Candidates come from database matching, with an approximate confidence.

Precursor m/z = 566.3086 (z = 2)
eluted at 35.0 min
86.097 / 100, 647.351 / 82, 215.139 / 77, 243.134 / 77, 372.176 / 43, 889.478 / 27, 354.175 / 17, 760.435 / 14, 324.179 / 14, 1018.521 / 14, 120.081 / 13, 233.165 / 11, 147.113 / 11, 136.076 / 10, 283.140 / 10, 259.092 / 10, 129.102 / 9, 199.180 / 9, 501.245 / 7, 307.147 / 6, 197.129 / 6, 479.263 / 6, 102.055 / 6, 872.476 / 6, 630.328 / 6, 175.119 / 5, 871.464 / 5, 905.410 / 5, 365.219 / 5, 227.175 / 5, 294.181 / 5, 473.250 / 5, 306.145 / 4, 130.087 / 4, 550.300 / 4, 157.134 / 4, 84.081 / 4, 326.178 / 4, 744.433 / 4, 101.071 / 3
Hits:
- IEELPANAFK, probability 99%
PTMs: none; Elemental formula: C52H82N12O16; Theoretical neutral mass: 1130.5972 Da; Bond coverage: 9 of 9; Neutral mass: 1130.603 Da
Fragment annotation:
y1 147.113
y2 294.181
y3 365.219
y4 479.263
y5 550.300
y6 647.351
y6^2 324.179
y7 760.435
y8 889.478
y9 1018.521
b2 243.134
b3 372.176
y1-H2O 129.102
y1-NH3 130.087
y6-NH3 630.328
y8-H2O 871.464
y9-NH3^2 501.245
a2 215.139
int EE 259.092
int PAN 283.140
int PANA 354.175
imm. K-NH3 84.081
imm. L/I 86.097
imm. E 102.055
imm. F 120.081

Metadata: Source species: Psylliodes chrysocephalus. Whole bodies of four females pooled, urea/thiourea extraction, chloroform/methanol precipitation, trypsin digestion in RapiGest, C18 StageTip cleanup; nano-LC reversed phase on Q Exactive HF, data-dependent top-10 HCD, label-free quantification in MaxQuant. Recorded for this sample: material: whole body, adult females (pool of 4). Peptides were produced with trypsin as the protease. Fragment ions were generated by HCD.